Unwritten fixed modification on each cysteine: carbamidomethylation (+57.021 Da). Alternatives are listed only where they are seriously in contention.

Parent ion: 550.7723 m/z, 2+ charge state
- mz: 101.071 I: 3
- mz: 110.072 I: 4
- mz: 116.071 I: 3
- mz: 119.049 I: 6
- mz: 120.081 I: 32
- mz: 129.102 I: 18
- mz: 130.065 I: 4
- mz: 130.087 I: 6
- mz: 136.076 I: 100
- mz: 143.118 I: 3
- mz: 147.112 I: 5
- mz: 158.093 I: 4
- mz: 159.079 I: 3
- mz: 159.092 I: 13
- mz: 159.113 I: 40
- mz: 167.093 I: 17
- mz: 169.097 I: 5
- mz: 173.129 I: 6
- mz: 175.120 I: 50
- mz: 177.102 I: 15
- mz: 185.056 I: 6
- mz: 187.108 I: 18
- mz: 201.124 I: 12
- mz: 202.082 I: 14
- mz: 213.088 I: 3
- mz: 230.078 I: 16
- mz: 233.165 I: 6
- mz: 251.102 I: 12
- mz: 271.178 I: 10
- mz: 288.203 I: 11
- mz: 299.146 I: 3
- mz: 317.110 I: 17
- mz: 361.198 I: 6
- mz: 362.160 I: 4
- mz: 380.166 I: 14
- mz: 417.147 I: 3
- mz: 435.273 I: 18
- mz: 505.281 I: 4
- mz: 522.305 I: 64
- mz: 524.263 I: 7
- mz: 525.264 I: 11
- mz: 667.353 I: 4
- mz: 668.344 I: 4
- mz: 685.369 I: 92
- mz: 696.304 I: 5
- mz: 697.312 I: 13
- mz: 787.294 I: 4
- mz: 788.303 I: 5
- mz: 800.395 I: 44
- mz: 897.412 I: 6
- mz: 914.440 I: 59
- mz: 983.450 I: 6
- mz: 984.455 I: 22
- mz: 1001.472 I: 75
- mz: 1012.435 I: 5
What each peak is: 175.120 is y1 +R, 288.203 is y2 +I, 435.273 is y3 +F, 522.305 is y4 +S, 685.369 is y5 +Y, 800.395 is y6 +D, 914.440 is y7 +N, 1001.472 is y8 +S, 187.108 is b2 +VS, 158.093 is y1-NH3, 271.178 is y2-NH3, 505.281 is y4-NH3, 667.353 is y5-H2O, 668.344 is y5-NH3, 897.412 is y7-NH3, 169.097 is b2-H2O, 159.113 is a2, 202.082 is int SN, 230.078 is int ND, 251.102 is int YS, 317.110 is int SND, 120.081 is imm F, 136.076 is imm Y
Ranked matches:
1) VSNDYSFIR: secure, 99%
PTMs: none
Chemical formula: C49H73N13O16
Calculated mass: 1099.5298 Da
Precursor mass error: +0.2 ppm
Explained intensity: 74%
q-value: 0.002
Source protein: Angiotensin-converting enzyme 2 (ACE2, Q9BYF1)
Position in protein: 506-514
Taxon: Homo sapiens
Precursor neutral mass: 1099.530 Da
Termini: one end was not made by the enzyme

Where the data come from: Sample: Homo sapiens. Affinity purification–mass spectrometry to identify proteins interacting with the SARS-CoV-2 entry receptor ACE2. HEK293T cells were transfected with Flag-tagged ACE2 or Flag empty vector, lysates were immunoprecipitated with anti-FLAG beads, and the whole gel lane was analysed in two replicates per condition. The sample: strain: HEK293T; material: cell lysate; genotype: Flag-ACE2 overexpression; treatment: bait: Flag-ACE2; extract: anti-FLAG M2 immunoprecipitation, whole gel lane. Digestion was done with trypsin. Instrument: Q Exactive HF (fragmentation by HCD).